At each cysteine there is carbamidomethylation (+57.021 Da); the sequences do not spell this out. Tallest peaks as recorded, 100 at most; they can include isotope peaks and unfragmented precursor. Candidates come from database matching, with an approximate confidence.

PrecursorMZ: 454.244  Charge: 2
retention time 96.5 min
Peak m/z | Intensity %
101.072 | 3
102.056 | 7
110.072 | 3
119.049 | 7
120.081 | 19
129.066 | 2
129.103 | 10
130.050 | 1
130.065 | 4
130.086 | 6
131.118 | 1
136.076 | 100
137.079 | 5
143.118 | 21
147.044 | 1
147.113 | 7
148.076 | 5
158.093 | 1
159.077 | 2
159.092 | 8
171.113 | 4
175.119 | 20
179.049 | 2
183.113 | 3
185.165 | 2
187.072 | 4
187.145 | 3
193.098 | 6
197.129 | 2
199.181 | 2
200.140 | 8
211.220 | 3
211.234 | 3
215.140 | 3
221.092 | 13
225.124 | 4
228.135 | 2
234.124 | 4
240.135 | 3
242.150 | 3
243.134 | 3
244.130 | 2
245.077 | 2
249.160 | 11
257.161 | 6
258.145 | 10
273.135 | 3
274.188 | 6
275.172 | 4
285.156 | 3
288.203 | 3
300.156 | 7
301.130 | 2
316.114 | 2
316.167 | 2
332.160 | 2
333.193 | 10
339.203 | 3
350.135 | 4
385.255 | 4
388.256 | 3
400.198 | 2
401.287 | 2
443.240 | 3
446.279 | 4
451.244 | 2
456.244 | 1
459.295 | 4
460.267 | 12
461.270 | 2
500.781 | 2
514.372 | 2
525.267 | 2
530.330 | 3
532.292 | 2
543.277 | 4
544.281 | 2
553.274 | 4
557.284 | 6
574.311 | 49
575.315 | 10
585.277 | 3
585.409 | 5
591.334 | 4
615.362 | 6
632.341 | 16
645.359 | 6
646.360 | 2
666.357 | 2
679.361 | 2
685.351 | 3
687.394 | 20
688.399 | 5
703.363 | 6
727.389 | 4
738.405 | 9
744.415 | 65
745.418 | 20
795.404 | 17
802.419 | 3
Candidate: YGIDALQK (90%)
Chemical formula: C41H66N10O13; Calculated mass: 906.4811 Da; Share of listed intensity explained: 56%; Bond coverage: 7 of 7; Precursor neutral mass: 906.473 Da
Peak annotations: immonium Q at 101.07; y1-H2O at 129.10; y1-NH3 at 130.09; immonium Y at 136.08; immonium Y isotope at 137.08; internal-GI-CO at 143.12; y1 at 147.11; internal-DA-CO at 159.08; internal-GI at 171.11; internal-DA at 187.07; a2 at 193.10; b2 at 221.09; internal-LQ at 242.15; y2-H2O at 257.16; y2-NH3 at 258.15; y2 at 275.17; internal-IDA at 300.16; b3-H2O at 316.17; y3 at 388.26; y4 at 459.30; y5-NH3 at 557.28; y5 at 574.31; y5 isotope at 575.32; y6 at 687.39; y6 isotope at 688.40; y7-NH3 at 727.39; y7 at 744.42; y7 isotope at 745.42

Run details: The analysed material came from Homo sapiens. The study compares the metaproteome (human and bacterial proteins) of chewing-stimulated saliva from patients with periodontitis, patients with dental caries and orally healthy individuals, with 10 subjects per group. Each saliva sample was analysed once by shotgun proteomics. Conditions of this sample: material: stimulated saliva; extract: LysC and trypsin digest; method: nano-LC C18 reversed phase, Q Exactive HF, top12 DDA HCD. Fragmentation mode: HCD.